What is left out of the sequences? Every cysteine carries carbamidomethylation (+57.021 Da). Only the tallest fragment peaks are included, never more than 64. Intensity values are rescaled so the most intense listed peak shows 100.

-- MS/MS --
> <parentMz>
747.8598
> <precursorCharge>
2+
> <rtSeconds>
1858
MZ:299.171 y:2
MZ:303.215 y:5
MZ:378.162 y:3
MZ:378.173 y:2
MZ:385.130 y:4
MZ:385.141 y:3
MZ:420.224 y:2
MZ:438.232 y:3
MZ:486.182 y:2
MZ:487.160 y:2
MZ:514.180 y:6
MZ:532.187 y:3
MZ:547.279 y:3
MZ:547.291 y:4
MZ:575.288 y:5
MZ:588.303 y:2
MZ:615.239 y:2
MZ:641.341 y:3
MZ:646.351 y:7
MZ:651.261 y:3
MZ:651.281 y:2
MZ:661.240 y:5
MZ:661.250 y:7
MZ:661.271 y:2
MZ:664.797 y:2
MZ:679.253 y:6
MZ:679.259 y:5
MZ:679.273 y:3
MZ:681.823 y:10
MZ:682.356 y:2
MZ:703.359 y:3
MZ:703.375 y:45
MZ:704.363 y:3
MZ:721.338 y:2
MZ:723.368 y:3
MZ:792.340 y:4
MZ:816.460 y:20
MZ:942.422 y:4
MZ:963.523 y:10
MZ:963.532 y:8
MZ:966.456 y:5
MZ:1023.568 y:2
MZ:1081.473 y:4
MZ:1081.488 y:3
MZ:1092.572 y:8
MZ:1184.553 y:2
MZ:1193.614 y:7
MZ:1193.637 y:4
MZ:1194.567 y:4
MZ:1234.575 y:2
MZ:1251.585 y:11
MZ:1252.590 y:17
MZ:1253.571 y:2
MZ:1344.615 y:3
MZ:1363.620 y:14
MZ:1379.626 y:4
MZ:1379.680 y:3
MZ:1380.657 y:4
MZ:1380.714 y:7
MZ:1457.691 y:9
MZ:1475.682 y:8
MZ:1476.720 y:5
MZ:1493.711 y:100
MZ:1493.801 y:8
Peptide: N(deam)GETEFIGVEDKR (high)
Precursor error: +3.5 ppm | Share of listed intensity explained: 34% | Backbone bonds with an ion: 9 of 12 | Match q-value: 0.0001 | Species: Chryseobacterium nematophagum | Neutral mass: 1493.705 Da | Residues the ladder does not order: G2-E3, E10-D11, K12-R13
Peaks accounted for:
303.215: y2 +KR
547.279: y4 +ED
646.351: y5 +V
703.375: y6 +G
816.460: y7 +I
963.523: y8 +F
1092.572: y9 +E
1193.614: y10 +T
1379.680: y12 +GE
532.187: b5
679.259: b6 +F
792.340: b7 +I
588.303: y10-H2O(2+)
681.823: y12-NH3(2+)
385.130: b4-H2O
514.180: b5-H2O
661.250: b6-H2O
651.261: a6

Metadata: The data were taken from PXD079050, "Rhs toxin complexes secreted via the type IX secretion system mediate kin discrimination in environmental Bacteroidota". The analysed material came from Chryseobacterium nematophagum. Experimental condition: material: culture supernatant (secreted proteins); genotype: wild type; time: overnight culture; extract: TCA precipitation. The digestion used trypsin. Spectra were acquired on timsTOF HT.